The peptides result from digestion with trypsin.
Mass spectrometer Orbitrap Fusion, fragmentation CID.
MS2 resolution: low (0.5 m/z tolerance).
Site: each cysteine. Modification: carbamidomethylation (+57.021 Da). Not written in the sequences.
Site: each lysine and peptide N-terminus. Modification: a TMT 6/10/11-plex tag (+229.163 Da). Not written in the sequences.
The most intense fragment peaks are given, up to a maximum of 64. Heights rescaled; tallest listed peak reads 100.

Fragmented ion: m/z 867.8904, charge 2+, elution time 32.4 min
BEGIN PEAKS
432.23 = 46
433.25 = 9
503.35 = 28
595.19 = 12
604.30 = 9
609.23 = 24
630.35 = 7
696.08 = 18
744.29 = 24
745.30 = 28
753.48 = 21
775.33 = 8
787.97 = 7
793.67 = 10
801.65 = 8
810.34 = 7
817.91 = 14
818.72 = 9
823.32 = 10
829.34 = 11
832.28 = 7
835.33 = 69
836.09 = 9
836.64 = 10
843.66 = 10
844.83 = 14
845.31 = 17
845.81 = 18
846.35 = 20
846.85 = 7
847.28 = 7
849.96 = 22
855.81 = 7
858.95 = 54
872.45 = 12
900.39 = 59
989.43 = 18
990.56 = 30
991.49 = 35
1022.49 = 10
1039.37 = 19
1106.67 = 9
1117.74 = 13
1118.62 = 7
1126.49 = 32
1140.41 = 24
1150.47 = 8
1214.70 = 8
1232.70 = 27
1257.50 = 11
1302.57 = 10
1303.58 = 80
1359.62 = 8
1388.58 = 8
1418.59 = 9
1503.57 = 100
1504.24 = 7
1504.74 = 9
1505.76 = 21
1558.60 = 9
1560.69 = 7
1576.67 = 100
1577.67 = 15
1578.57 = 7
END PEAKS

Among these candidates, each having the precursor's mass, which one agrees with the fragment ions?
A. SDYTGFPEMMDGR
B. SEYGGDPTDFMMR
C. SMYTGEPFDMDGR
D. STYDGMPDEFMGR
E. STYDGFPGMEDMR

Choice A, SDYTGFPEMMDGR.

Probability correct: 99%
Assignments:
* 432.23 = b2
* 433.25 = b2 M+1
* 595.19 = b3
* 609.23 = y5
* 835.33 = y7
* 858.95 = parent-H2O++
* 872.45 = a6
* 900.39 = b6
* 1039.37 = y9
* 1126.49 = b8
* 1140.41 = y10
* 1257.50 = b9
* 1303.58 = y11
* 1388.58 = b10
* 1418.59 = y12
* 1503.57 = b11
* 1560.69 = b12